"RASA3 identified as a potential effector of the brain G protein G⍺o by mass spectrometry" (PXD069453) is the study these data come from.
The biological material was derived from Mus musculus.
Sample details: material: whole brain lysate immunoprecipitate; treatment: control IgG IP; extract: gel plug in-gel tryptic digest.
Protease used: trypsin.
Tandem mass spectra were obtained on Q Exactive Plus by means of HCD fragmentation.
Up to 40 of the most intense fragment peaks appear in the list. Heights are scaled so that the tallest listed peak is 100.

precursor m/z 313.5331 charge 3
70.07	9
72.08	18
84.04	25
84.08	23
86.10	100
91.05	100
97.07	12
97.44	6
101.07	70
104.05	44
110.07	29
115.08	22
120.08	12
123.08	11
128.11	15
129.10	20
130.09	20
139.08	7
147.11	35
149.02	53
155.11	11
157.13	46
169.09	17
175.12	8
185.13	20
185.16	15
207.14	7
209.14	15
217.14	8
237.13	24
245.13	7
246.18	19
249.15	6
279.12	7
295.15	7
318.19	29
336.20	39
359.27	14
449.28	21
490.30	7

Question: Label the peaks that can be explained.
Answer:
147.11  y1
246.18  y2
359.27  y3
490.30  y4
237.13  b2
336.20  b3
449.28  b4
129.10  y1-H2O
130.09  y1-NH3
318.19  b3-H2O
209.14  a2
217.14  int. LM-CO
245.13  int. LM
72.08  immonium V
84.08  immonium K-NH3
86.10  immonium L/I
104.05  immonium M
110.07  immonium H

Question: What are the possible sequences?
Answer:
  HVVLMLVK - 0.99

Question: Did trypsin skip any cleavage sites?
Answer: No site was missed.

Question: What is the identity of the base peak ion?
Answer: m/z 86.10, ion immonium L/I, the immonium ion of leucine or isoleucine.

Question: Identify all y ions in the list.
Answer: y1, y2, y3 and y4.